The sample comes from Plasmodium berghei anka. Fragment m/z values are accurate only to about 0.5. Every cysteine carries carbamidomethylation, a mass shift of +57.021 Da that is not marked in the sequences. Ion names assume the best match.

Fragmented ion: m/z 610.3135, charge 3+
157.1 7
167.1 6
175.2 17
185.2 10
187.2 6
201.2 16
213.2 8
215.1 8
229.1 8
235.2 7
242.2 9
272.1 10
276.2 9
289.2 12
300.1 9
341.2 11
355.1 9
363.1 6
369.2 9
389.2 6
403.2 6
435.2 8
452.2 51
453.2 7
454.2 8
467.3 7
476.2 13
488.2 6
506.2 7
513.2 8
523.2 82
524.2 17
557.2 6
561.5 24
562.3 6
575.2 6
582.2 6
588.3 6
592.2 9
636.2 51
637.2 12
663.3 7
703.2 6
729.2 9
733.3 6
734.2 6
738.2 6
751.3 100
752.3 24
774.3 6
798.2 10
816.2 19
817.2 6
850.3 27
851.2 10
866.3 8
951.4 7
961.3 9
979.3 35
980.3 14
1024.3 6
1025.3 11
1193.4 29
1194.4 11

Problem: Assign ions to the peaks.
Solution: 175.2 -> y1 +R | 289.2 -> y2 +N | 452.2 -> y3 +Y | 523.2 -> y4 +A | 636.2 -> y5 +L | 751.3 -> y6 +D | 850.3 -> y7 +V | 242.2 -> b2 +IK | 341.2 -> b3 +V | 454.2 -> b4 +L | 729.2 -> b6 +CD | 816.2 -> b7 +S | 979.3 -> b8 +Y | 1193.4 -> b10 +VD | 272.1 -> y2-NH3 | 435.2 -> y3-NH3 | 733.3 -> y6-H2O | 734.2 -> y6-NH3 | 798.2 -> b7-H2O | 961.3 -> b8-H2O | 588.3 -> b10-H2O++ | 453.2 -> y3 M+1 | 524.2 -> y4 M+1 | 637.2 -> y5 M+1 | 752.3 -> y6 M+1 | 817.2 -> b7 M+1 | 851.2 -> y7 M+1 | 980.3 -> b8 M+1 | 1194.4 -> b10 M+1

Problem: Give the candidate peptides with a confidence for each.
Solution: IKVLCDSYVDLAYNR, confident